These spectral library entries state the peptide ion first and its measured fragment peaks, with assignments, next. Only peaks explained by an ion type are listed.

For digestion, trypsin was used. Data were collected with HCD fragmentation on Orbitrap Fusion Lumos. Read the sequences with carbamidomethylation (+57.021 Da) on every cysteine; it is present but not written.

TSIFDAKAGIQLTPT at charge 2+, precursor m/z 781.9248
101.07 5 immonium Q
102.06 1 y1-H2O
120.08 8 immonium F
143.12 4 internal-GI-CO
161.09 3 a2
171.11 4 internal-GI
173.13 2 internal-SI-CO
187.14 2 internal-LT-CO
189.09 5 b2
197.13 2 internal-LT-H2O
199.11 6 y2-H2O
201.12 2 internal-SI
214.16 2 internal-IQ-CO
215.14 4 internal-LT
217.12 100 y2
233.17 2 internal-IF-CO
242.15 6 internal-IQ
261.16 1 internal-IF
284.16 10 b3-H2O
299.17 2 internal-GIQ
300.16 3 y3-H2O
302.17 2 b3
318.17 11 y3
325.19 3 internal-QLT-H2O
343.20 5 internal-QLT
449.24 1 b4
502.78 1 b10^2
541.30 2 y5-H2O
564.27 2 b5
566.81 3 b11^2
623.35 1 b12^2
673.87 1 b13^2
674.37 2 b13^2 M+1
745.39 2 b7-H2O
763.39 6 b7
834.43 5 b8
891.46 5 b9
986.53 1 b10-H2O
1004.54 9 b10
1132.60 6 b11
1245.68 2 b12
1328.72 2 b13-H2O
1346.73 3 b13
1347.73 3 b13 M+1
Reliability: 95%

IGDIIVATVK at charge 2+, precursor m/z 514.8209
84.08 17 immonium K-NH3
86.10 100 immonium L/I
88.04 2 immonium D
129.10 40 y1-H2O
130.09 8 y1-NH3
143.12 15 a2
147.11 14 y1
171.11 9 b2
258.15 2 a3
284.20 2 internal-IVA
286.14 18 b3
347.23 3 y3
371.23 7 a4
399.23 4 b4
418.27 4 y4
517.34 9 y5
630.42 16 y6
743.50 5 y7
858.53 6 y8
915.55 17 y9
Reliability: 99%

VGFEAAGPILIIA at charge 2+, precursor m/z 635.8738
120.08 14 immonium F
129.10 2 a2
177.10 3 internal-GF-CO
183.15 3 internal-PI-CO
199.18 22 internal-IL-CO
203.14 100 y2
205.10 2 internal-GF
211.14 2 internal-PI
227.18 19 internal-IL
268.17 3 internal-GPI
277.12 3 internal-FE
304.17 4 b3
316.22 5 y3
324.23 5 internal-PIL
334.14 3 internal-GFE
339.20 2 internal-AGPI
348.16 2 internal-FEA
381.25 7 internal-GPIL
405.18 6 internal-GFEA
405.21 2 a4
433.21 5 b4
437.31 5 internal-PILI
476.25 2 a5
486.24 2 b5-H2O
504.25 6 b5
547.29 3 a6
557.27 2 b6-H2O
575.28 17 b6
604.31 3 a7
614.30 4 b7-H2O
632.31 17 b7
729.36 4 b8
814.45 6 a9
824.43 2 b9-H2O
842.44 63 b9
927.53 8 a10
937.52 6 b10-H2O
955.53 84 b10
1040.61 3 a11
1050.60 3 b11-H2O
1068.61 29 b11
Reliability: 99%